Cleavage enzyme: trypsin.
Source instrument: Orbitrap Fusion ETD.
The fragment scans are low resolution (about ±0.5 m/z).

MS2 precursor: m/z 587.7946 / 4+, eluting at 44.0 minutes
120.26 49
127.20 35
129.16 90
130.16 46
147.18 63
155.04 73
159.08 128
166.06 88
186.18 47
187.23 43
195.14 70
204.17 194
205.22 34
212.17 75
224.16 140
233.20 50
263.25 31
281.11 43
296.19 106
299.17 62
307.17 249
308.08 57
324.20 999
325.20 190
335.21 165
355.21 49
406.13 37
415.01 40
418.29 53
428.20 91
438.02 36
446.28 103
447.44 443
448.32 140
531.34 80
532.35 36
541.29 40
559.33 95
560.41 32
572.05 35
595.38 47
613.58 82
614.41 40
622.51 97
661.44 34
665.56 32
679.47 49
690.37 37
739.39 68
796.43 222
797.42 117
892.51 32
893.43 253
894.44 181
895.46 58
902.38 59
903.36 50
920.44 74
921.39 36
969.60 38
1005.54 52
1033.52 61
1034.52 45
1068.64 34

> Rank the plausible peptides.
WHPEKPYGM[Oxidation]TLVPGGSFIMGK
ID confidence: 99%

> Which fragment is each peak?
b2 (324.20), y9++ (447.44), y9 (893.43), b2-NH3 (307.17), y8 (796.43), y2 (204.17), y9 iso1 (894.44), y3 (335.21), y4 (448.32), W immonium (159.08), y8 iso1 (797.42), a2 (296.19), b10++ (622.51), y1-H2O (129.16), b10-H2O++ (613.58), b7-H2O (920.44), y7 (739.39), y1 (147.18), y5 (595.38), y2-H2O (186.18)

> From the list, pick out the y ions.
y1, y2, y3, y4, y5, y7, y8 and y9.

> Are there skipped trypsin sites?
Missed cleavages: none.

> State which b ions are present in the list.
b2 and b10.

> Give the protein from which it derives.
Gliding motility lipoprotein GldK (gldK, A0AA94F3B8, Flavobacterium columnare), residues 33 to 53 (shared; other genes: 3).